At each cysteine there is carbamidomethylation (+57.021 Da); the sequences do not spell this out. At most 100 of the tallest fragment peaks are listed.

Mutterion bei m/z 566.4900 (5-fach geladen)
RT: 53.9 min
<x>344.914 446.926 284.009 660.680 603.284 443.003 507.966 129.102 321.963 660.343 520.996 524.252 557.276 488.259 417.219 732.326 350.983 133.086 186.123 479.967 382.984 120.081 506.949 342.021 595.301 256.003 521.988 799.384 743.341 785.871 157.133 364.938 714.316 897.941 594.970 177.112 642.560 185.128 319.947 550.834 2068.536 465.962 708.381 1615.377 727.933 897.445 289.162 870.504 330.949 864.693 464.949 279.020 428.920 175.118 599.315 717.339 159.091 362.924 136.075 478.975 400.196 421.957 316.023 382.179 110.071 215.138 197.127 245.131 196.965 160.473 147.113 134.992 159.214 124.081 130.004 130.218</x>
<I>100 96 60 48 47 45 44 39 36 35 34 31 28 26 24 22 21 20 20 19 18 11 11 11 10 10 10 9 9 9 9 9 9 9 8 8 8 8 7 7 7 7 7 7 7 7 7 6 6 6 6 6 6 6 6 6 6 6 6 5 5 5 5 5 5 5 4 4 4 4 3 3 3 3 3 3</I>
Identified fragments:
y1 +R: 175.12
y2 +N: 289.16
y3 +Q: 417.22
y4 +A: 488.26
y5 +D: 603.28
y6 +E: 732.33
y17(3+): 660.34
b2 +GK: 186.12
b12(2+): 717.34
b13(2+) +H: 785.87
b13(3+): 524.25
b14(3+) +V: 557.28
b15(3+) +L: 594.97
y3-NH3: 400.20
y6-H2O: 714.32
b3-H2O(2+): 133.09
imm H: 110.07
imm W: 159.09
b15(3+) isotope: 595.30
y17(3+) isotope: 660.68
Rank 1: GKPNWEHLNEDLHVLITVEDAQNR as its M+1 isotope
Confidence in the match: very likely, 90%
Also possible: n/a
PTMs: none; Chemical formula: C123H191N37O40; Calculated mass: 2826.4049 Da; Backbone bonds with an ion: 12 of 23; From protein: KH domain-containing RNA-binding protein QKI (QKI, Q96PU8); Position in protein: 140-163; Neutral mass: 2827.414 Da (M+1 peak)

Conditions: Sample organism: Homo sapiens. Digestion: trypsin. Spectra were acquired by HCD fragmentation.